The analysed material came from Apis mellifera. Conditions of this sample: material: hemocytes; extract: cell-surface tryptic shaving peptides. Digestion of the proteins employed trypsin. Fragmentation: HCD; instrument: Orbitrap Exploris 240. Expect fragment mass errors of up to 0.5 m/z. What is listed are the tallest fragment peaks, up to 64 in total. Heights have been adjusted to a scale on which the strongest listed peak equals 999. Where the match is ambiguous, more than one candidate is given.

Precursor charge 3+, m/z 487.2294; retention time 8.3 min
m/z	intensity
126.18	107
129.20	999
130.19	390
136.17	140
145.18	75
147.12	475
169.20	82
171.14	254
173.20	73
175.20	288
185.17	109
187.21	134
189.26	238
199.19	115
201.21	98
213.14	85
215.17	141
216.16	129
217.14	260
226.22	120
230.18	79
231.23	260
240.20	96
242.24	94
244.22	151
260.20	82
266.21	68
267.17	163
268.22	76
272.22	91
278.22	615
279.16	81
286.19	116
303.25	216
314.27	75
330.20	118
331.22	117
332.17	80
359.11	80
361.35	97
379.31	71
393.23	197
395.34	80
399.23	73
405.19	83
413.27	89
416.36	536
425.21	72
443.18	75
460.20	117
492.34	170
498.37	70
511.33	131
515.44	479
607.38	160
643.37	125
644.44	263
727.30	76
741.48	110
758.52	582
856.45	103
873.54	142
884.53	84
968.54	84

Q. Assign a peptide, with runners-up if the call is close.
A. IKHEEDTDVDMK
Confidence in the match: 99%
Could also be: none in contention

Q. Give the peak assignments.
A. y1-H2O+ at 129.20; y1+ at 147.12; b2+ at 242.24; y2-H2O+ at 260.20; y2+ at 278.22; b3+ at 379.31; y3+ at 393.23; y4+ at 492.34; y5+ at 607.38; b8+ at 968.54